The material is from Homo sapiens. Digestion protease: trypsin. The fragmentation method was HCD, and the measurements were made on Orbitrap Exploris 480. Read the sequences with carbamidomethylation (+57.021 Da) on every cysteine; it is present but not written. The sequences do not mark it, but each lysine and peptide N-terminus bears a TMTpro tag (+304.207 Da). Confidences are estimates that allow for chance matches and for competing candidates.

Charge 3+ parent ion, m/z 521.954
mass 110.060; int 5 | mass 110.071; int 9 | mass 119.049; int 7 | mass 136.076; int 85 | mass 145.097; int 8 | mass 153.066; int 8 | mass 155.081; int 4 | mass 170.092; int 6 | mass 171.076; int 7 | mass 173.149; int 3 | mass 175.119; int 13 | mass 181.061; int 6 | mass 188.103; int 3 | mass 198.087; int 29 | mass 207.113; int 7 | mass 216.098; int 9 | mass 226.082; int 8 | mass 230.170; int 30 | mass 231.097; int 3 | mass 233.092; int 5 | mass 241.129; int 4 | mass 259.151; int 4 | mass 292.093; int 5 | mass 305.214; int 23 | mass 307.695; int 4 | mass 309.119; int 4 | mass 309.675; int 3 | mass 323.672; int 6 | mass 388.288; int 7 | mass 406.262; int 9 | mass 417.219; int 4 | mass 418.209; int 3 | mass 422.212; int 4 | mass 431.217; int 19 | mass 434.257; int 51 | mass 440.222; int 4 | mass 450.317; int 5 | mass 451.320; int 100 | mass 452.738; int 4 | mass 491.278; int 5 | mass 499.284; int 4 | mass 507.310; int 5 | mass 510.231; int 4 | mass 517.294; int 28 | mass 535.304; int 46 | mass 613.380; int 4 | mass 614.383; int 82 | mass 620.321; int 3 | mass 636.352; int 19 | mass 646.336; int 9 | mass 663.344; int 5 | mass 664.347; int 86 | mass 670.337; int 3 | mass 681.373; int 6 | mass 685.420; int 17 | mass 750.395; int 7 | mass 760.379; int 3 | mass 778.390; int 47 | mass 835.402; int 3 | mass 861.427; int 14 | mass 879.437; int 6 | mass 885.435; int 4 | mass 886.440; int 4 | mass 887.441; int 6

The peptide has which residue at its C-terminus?
Lysine, symbol K.

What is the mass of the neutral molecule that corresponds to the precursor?
First m/z − 1.00728, then × 3: 1562.840 Da.

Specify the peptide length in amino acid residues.
Number of residues: 8.

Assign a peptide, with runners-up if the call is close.
ETENTAYK - 99%

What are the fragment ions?
- 136.08: Y immonium
- 188.10: internal NT-CO
- 198.09: internal NT-H2O
- 216.10: internal NT
- 231.10: internal TE
- 305.21: cleaved tag
- 307.70: y2 2+
- 406.26: a1
- 434.26: b1
- 451.32: y1
- 507.31: a2
- 517.29: b2-H2O
- 535.30: b2
- 614.38: y2
- 636.35: a3
- 646.34: b3-H2O
- 664.35: b3
- 685.42: y3
- 750.40: a4
- 760.38: b4-H2O
- 778.39: b4
- 861.43: b5-H2O
- 879.44: b5

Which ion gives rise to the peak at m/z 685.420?
m/z 685.420 is y3: the last 3 residues (AYK), charge 1+.